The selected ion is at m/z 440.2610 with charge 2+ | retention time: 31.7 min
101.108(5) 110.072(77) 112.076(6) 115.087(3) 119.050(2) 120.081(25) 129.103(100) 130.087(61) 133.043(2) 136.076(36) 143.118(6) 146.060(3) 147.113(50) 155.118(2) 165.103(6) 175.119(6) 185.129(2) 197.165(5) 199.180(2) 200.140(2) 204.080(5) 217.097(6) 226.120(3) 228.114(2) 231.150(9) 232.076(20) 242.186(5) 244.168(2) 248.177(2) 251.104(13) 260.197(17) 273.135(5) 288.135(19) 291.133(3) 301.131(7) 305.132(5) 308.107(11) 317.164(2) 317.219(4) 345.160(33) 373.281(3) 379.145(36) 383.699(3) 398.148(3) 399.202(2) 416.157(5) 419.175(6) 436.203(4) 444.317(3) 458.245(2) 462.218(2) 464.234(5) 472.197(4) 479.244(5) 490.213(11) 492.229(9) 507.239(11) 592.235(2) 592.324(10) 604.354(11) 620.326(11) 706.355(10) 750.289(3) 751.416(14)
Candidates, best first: {"KFC[Carbamidomethyl]ALLK": "confident, 99%"}
Mods: carbamidomethylation on C3; Elemental formula: C41H70N10O9S; Share of listed intensity explained: 57%; Cleavages seen: 6 of 6; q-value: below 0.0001; Precursor neutral mass: 878.507 Da
Interpreted peaks:
101.108(5)(a1) 110.072(77)(?) 112.076(6)(?) 115.087(3)(?) 119.050(2)(?) 120.081(25)(imm(F)) 129.103(100)(y1-H2O) 130.087(61)(y1-NH3) 133.043(2)(imm(C(cam))) 136.076(36)(?) 143.118(6)(?) 146.060(3)(?) 147.113(50)(y1) 155.118(2)(?) 165.103(6)(?) 175.119(6)(?) 185.129(2)(?) 197.165(5)(?) 199.180(2)(?) 200.140(2)(?) 204.080(5)(?) 217.097(6)(?) 226.120(3)(?) 228.114(2)(?) 231.150(9)(?) 232.076(20)(?) 242.186(5)(y2-H2O) 244.168(2)(?) 248.177(2)(a2) 251.104(13)(?) 260.197(17)(y2) 273.135(5)(?) 288.135(19)(?) 291.133(3)(?) 301.131(7)(?) 305.132(5)(?) 308.107(11)(?) 317.164(2)(?) 317.219(4)(?) 345.160(33)(internal C[Carbamidomethyl]AL) 373.281(3)(y3) 379.145(36)(internal FC[Carbamidomethyl]A) 383.699(3)(?) 398.148(3)(?) 399.202(2)(?) 416.157(5)(?) 419.175(6)(b3-NH3) 436.203(4)(b3) 444.317(3)(y4) 458.245(2)(internal C[Carbamidomethyl]ALL) 462.218(2)(?) 464.234(5)(?) 472.197(4)(?) 479.244(5)(a4) 490.213(11)(b4-NH3) 492.229(9)(internal FC[Carbamidomethyl]AL) 507.239(11)(b4) 592.235(2)(?) 592.324(10)(?) 604.354(11)(y5) 620.326(11)(b5) 706.355(10)(?) 750.289(3)(?) 751.416(14)(y6)

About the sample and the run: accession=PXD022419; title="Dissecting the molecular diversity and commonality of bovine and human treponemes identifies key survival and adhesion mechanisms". Conditions of this sample: material: cell pellet. enzyme=trypsin. MS instrument: Q Exactive.